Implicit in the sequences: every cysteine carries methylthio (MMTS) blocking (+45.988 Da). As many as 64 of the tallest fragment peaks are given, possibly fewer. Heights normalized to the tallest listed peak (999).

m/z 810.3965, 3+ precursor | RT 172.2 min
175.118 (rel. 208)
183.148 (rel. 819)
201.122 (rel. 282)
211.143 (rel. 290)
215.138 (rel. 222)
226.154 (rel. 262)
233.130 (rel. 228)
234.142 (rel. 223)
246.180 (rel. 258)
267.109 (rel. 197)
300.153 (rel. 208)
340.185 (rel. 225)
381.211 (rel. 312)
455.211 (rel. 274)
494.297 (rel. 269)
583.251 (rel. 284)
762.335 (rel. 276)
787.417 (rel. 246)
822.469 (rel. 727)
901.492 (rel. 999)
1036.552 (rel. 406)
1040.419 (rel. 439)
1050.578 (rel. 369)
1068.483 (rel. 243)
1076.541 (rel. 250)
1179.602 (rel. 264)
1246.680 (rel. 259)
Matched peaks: {"a(2)": 233.130, "y(2)": 234.142, "int LEG": 300.153, "int PLE": 340.185, "y(3)": 381.211, "int DPLE": 455.211, "y(4)": 494.297, "b(7)": 762.335, "y(7)": 822.469, "b(9)": 1040.419, "y(9)": 1050.578, "y(10)": 1179.602}
Proposed sequence: M(ox)LEGTVDYDPLEDITNILFSK - 90%
Modified residues: oxidation on M1; Precursor mass error: -1.8 ppm; Backbone bonds with an ion: 8 of 20; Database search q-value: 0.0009; Protein's organism: Saccharomyces cerevisiae; Order taken from the database: M1-D7, Y8-D9, P10-L11, D13-I14, T15-I17, S20-K21

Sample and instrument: Sample from Saccharomyces cerevisiae. The sample: material: whole cell lysate, affinity pulldown eluate; medium: YPD; time: mid-exponential phase. enzyme=trypsin. Data were collected on Q Exactive.